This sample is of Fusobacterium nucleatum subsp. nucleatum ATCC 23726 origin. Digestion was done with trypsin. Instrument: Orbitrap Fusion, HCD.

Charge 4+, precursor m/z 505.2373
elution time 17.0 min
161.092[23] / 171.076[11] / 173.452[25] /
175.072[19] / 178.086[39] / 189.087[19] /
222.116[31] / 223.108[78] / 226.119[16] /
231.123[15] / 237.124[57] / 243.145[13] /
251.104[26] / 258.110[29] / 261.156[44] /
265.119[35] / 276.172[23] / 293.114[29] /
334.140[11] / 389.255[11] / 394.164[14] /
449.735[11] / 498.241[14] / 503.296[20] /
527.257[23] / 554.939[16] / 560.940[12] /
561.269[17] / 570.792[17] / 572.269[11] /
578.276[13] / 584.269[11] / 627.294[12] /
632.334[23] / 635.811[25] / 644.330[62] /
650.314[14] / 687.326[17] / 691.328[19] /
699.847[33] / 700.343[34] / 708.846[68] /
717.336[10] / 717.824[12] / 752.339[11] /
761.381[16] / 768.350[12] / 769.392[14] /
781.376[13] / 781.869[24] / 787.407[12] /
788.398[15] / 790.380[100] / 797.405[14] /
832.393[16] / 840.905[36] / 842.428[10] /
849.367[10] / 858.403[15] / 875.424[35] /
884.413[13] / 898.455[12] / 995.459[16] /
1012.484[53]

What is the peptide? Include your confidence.
YSSTYEFKHNEENKNK
Estimated confidence: very strong

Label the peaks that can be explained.
261.156 y2 +NK, 389.255 y3 +K, 503.296 y4 +N, 632.334 y5 +E, 761.381 y6 +E, 875.424 y7 +N, 1012.484 y8 +H, 570.792 y9^2+ +K, 644.330 y10^2+ +F, 708.846 y11^2+ +E, 790.380 y12^2+ +Y, 527.257 y12^3+, 840.905 y13^2+ +T, 560.940 y13^3+, 884.413 y14^2+ +S, 251.104 b2 +YS, 243.145 y2-H2O, 858.403 y7-NH3, 995.459 y8-NH3, 635.811 y10-NH3^2+, 699.847 y11-H2O^2+, 700.343 y11-NH3^2+, 781.376 y12-H2O^2+, 781.869 y12-NH3^2+, 832.393 y13-NH3^2+, 223.108 a2, 161.092 int ST-CO, 171.076 int ST-H2O, 175.072 int SS, 189.087 int ST, 237.124 int TY-CO, 265.119 int TY, 276.172 int FK, 293.114 int YE, 394.164 int TYE, 561.269 y13^3+ isotope